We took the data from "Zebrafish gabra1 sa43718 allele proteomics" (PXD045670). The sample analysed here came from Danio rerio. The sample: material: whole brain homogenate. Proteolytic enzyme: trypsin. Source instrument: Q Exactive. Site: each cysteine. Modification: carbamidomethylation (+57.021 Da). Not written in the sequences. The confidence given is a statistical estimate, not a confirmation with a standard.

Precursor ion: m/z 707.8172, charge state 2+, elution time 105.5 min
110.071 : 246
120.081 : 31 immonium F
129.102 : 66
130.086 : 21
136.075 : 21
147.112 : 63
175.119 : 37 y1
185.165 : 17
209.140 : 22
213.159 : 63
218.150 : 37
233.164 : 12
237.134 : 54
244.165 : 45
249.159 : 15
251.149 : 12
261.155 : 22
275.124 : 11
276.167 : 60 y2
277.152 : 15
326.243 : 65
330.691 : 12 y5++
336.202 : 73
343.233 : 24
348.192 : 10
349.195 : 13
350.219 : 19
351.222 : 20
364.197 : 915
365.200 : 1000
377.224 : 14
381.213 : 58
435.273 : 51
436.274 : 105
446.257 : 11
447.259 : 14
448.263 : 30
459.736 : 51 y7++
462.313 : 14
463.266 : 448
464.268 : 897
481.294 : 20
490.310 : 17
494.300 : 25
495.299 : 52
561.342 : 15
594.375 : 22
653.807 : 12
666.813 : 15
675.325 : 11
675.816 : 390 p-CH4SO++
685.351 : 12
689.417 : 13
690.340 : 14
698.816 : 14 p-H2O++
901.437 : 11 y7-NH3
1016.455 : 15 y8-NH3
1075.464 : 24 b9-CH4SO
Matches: {"SM[Oxidation]FDEEVRETR": "90%"}
Modifications: oxidation on M2 | Explained intensity: 12% | Bonds covered: 4 of 10 | Protein: Lamin-B2 (lmnb2, B3DFN3) | Location: 204-214 | Protein's organism: Danio rerio | Neutral mass: 1413.620 Da